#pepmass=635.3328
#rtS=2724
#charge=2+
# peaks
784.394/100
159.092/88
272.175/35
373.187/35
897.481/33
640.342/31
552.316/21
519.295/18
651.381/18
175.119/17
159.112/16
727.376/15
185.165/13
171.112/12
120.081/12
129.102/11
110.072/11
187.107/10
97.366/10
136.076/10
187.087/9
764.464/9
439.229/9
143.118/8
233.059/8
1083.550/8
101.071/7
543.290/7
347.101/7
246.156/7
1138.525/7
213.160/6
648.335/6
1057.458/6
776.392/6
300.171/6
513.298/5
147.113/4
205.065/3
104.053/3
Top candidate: SVWIGSPPAEAR
ID confidence: 0.99
PTMs: none; Monoisotopic mass: 1268.6513 Da; Bond coverage: 8 of 11; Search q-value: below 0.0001; Protein's organism: Paracoccus denitrificans; Measured neutral mass: 1268.651 Da; Order not shown by the fragments: S1-V2, P8-E10
Peak assignments:
- 159.092: immonium W
- 159.112: a2
- 175.119: y1
- 187.107: b2
- 246.156: y2
- 272.175: internal WI-CO
- 300.171: internal WI
- 373.187: b3
- 543.290: b5
- 640.342: y6
- 727.376: b7
- 784.394: y8
- 897.481: y9
- 1083.550: y10
Probably mixed in: VAINHSGTDGGQLVITYR [z=3] - b2 171.112, y3 439.229, y4 552.316, y5 651.381, y6 764.464

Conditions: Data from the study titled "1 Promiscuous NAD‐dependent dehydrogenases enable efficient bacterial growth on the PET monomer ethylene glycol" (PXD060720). Sample origin: Paracoccus denitrificans SD1. The protein sample was treated with trypsin for digestion. The measurements used Orbitrap Exploris 480 as the mass spectrometer and HCD for fragmentation.